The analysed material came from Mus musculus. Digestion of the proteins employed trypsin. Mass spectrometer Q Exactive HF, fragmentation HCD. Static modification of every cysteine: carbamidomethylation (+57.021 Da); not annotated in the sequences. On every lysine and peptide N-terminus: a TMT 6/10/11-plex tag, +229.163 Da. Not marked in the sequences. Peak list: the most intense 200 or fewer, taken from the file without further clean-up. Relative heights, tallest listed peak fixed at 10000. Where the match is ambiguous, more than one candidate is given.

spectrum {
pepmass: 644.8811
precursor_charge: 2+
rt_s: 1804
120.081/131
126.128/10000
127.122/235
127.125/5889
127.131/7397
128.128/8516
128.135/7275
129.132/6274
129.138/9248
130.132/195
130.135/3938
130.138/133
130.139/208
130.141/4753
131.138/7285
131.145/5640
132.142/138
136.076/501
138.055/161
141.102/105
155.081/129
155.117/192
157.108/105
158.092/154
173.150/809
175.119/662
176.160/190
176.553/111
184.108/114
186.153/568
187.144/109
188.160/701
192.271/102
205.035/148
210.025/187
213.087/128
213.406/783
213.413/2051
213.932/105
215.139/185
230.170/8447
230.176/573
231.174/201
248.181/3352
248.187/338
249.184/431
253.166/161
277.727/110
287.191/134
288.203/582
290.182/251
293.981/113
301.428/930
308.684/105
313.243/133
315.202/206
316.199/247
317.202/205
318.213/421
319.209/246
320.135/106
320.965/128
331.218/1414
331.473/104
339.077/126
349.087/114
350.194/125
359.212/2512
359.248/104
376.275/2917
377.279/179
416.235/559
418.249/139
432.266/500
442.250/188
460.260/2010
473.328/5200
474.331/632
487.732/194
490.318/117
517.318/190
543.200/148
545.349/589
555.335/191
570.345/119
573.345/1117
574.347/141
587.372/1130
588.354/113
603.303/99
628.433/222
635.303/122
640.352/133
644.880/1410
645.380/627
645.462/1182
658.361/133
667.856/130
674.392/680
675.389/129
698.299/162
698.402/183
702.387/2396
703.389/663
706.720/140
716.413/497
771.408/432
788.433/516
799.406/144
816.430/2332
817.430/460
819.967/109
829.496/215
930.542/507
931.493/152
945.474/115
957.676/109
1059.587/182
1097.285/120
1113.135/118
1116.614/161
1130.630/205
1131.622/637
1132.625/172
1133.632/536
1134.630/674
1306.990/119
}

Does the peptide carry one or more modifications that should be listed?
No, nothing to report.

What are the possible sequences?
{"ETLENPK": "99%"}

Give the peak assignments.
- 376.275: y1
- 473.328: y2
- 587.372: y3
- 716.413: y4
- 829.496: y5
- 930.542: y6
- 359.212: b1
- 460.260: b2
- 573.345: b3
- 702.387: b4
- 816.430: b5
- 359.248: y1-NH3
- 570.345: y3-NH3
- 698.402: y4-H2O
- 350.194: y4-NH3(2+)
- 442.250: b2-H2O
- 555.335: b3-H2O
- 799.406: b5-NH3
- 331.218: a1
- 432.266: a2
- 545.349: a3
- 674.392: a4
- 788.433: a5
- 644.880: precursor(2+)
- 187.144: TL-CO internal
- 215.139: TL internal
- 230.170: whole tag
- 126.128: reporter
- 127.122: reporter
- 127.125: reporter
- 127.131: reporter
- 128.128: reporter
- 128.135: reporter
- 129.132: reporter
- 129.138: reporter
- 130.132: reporter
- 130.135: reporter
- 130.138: reporter
- 130.139: reporter
- 130.141: reporter
- 131.138: reporter
- 131.145: reporter
- 132.142: reporter 13C
- 231.174: whole tag 13C
- 377.279: y1 13C
- 474.331: y2 13C
- 574.347: b3 13C
- 645.380: precursor(2+) 13C
- 675.389: a4 13C
- 703.389: b4 13C
- 817.430: b5 13C

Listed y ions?
y1, y2, y3, y4, y5 and y6.